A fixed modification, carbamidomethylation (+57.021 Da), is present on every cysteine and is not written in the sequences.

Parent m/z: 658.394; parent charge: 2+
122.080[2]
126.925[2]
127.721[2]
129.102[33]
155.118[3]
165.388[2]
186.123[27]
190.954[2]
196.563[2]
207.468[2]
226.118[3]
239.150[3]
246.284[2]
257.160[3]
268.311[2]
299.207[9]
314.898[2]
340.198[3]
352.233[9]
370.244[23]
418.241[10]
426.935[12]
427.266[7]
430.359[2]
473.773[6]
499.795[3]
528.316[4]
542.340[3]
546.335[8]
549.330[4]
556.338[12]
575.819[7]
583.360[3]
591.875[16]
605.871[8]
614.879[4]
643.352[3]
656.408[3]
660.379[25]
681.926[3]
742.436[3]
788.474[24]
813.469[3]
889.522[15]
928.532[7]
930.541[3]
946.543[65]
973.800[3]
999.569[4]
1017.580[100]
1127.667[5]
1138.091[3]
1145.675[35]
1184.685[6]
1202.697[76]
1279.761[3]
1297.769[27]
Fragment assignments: y10 (1017.580) | y12 (1202.697) | y9 (946.543) | y11 (1145.675) | GK internal (186.123) | y6 (660.379) | y7 (788.474) | b4 (370.244) | y8 (889.522) | b11(2+) (556.338) | y4 (418.241) | b4-H2O (352.233) | b3 (299.207) | b12(2+) (605.871) | y5 (546.335) | y9-H2O (928.532) | b5 (427.266) | y9(2+) (473.773) | y12-H2O (1184.685) | y11-H2O (1127.667) | y10-H2O (999.569) | b6 (528.316) | y6-NH3 (643.352) | b7 (656.408) | GKA internal (257.160)
Proposed sequence: IGKAGTKNKGRVS, 99%
PTMs: none
Chemical formula: C55H102N20O17
Theoretical neutral mass: 1314.7732 Da
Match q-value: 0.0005
Source protein: Nucleolar protein 56 (nol-56, Q21276)
Organism: Caenorhabditis elegans
Peptide ends: one end was not made by the enzyme

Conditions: The sample under study is from Caenorhabditis elegans. Recorded for this sample: strain: syp-4::ha(ie29); gfp::cosa-1(meIs8); genotype: HA-tagged SYP-4, GFP-tagged COSA-1; material: meiotic nuclei from germline; time: young adult (48 hours after L1); medium: peptone-enriched nematode growth medium with E. coli OP50; treatment: bait: anti-HA antibody (SYP-4::HA); extract: anti-HA immunoprecipitation, in-gel digestion. The enzyme used for digestion was chymotrypsin.